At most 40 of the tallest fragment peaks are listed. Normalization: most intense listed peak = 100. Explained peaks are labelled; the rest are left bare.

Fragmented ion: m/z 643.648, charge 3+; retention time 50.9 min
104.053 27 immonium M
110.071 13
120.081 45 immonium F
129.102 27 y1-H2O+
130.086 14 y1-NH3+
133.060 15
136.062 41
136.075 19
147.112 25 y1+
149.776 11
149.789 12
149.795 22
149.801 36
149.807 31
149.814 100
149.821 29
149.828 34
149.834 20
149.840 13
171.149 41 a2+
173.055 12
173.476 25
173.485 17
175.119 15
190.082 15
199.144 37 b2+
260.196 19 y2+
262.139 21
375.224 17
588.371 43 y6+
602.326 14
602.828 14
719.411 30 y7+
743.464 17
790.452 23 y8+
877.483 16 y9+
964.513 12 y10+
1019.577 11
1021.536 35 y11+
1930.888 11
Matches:
  VVFACEAGMGSSAMGASILK - fairly high
Modified residues: none
Theoretical neutral mass: 1927.9206 Da
Cleavages seen: 9 of 19
Order taken from the database: F3-M9, G15-I18

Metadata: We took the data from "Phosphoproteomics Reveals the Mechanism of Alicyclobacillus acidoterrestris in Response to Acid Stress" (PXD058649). The sample was sourced from Alicyclobacillus acidoterrestris. Recorded for this sample: material: cells; medium: AAM medium. Protein cleavage by trypsin. The spectra come from Q Exactive HF, and fragmentation was by HCD.